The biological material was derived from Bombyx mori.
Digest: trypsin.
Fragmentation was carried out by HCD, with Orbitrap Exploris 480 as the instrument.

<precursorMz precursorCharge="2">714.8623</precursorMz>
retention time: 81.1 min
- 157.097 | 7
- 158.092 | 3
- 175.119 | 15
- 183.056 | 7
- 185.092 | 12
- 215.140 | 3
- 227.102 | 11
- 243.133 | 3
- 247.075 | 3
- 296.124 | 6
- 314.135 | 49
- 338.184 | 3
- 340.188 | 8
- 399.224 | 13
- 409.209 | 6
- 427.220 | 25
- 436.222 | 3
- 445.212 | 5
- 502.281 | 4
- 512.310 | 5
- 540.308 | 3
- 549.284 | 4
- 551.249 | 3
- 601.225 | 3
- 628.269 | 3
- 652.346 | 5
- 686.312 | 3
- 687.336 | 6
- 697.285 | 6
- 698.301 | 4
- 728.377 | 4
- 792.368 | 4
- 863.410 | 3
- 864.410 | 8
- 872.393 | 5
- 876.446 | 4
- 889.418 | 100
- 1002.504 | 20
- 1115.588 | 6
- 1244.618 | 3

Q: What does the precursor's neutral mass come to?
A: The value is 1427.710 Da, the product of (m/z − 1.00728) and 2.

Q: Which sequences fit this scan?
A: SPEIIPGGEWTSR 0.99

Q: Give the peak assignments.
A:
a(2)	157.097
y(1)-NH3	158.092
y(1)	175.119
b(2)	185.092
int(EI-CO)	215.140
int(PE)	227.102
int(EI)	243.133
b(3)-H2O	296.124
b(3)	314.135
int(PEI)	340.188
a(4)	399.224
b(4)-H2O	409.209
b(4)	427.220
y(8)++	445.212
a(5)	512.310
b(5)	540.308
y(4)	549.284
y(7)	792.368
y(8)-NH3	872.393
y(8)	889.418
y(9)	1002.504
y(10)	1115.588

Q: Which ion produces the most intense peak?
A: The ion y(8) accounts for m/z 889.418: the last 8 residues (PGGEWTSR), charge 1+.

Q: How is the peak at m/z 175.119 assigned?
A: The identity of the m/z 175.119 peak is y(1): the last residue (R), charge 1+.